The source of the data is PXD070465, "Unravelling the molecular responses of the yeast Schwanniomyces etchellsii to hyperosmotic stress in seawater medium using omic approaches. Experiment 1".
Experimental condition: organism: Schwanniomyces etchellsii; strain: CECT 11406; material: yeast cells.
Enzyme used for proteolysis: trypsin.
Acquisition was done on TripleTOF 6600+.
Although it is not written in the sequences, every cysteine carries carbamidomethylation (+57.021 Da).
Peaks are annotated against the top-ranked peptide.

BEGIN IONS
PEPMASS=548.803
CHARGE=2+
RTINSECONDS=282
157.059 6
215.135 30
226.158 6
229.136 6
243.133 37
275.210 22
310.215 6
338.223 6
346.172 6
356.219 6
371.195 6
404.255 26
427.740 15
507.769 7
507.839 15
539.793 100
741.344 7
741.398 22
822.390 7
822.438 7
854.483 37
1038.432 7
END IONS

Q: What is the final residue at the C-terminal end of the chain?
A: Lysine, symbol K.

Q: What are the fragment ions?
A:
* 275.210 = y2 +KK
* 404.255 = y3 +E
* 741.398 = y6 +AEH
* 371.195 = y6^2
* 854.483 = y7 +I
* 427.740 = y7^2
* 243.133 = b2 +EL
* 356.219 = b3 +I
* 822.390 = b7
* 215.135 = a2
* 539.793 = prec-18^2

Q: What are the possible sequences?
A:
- ELIAEHEKK | fairly high, 95%